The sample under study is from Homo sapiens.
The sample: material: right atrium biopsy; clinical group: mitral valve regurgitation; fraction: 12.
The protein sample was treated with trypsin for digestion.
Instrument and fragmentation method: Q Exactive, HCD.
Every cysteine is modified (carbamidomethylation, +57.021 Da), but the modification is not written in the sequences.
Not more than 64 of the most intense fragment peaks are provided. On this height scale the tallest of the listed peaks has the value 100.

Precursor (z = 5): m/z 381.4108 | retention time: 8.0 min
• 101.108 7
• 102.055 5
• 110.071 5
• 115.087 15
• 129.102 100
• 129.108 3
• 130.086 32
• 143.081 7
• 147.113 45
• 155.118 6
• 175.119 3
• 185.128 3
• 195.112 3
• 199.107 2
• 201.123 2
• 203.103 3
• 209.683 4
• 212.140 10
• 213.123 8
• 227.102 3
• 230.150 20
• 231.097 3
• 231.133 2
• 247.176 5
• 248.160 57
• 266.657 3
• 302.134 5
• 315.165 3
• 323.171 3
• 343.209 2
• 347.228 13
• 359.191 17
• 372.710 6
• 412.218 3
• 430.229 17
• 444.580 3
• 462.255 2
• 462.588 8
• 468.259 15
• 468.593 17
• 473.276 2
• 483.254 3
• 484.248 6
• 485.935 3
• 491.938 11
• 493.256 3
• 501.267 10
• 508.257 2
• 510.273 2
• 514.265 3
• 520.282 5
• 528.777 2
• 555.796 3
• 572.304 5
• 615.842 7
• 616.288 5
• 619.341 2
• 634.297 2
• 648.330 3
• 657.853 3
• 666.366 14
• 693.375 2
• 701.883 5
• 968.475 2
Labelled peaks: 147.11 y1+, 248.16 y2+, 347.23 y3+, 266.66 y5++, 619.34 y6+, 615.84 y11++, 666.37 y12++, 444.58 y12+++, 701.88 y13++, 468.26 y13+++, 491.94 y14+++, 230.15 b2+, 359.19 b3+, 430.23 b4+, 501.27 b5+, 572.30 b6+, 129.10 y1-H2O+, 130.09 y1-NH3+, 231.13 y2-NH3+, 201.12 y4-NH3++, 657.85 y12-NH3++, 693.38 y13-NH3++, 212.14 b2-H2O+, 213.12 b2-NH3+, 412.22 b4-H2O+, 483.25 b5-H2O+, 101.11 a1+, 115.09 internal-AA-CO, 143.08 internal-AA, 199.11 internal-PE-CO, 203.10 internal-TT, 227.10 internal-PE, 231.10 internal-TE, 302.13 internal-TEA, 315.17 internal-AAAT, 102.06 E immonium, 468.59 y13+++ isotope
Proposed peptide: KTEAAATTRKPESNAVTK - 99%
Theoretical neutral mass: 1902.0171 Da
Mass error: +0.3 ppm
Explained intensity: 83%
Cleavages seen: 11 of 17
Taxon: Homo sapiens
Neutral mass: 1902.018 Da
Residues the ladder does not order: K1-T2, T8-E12, N14-A15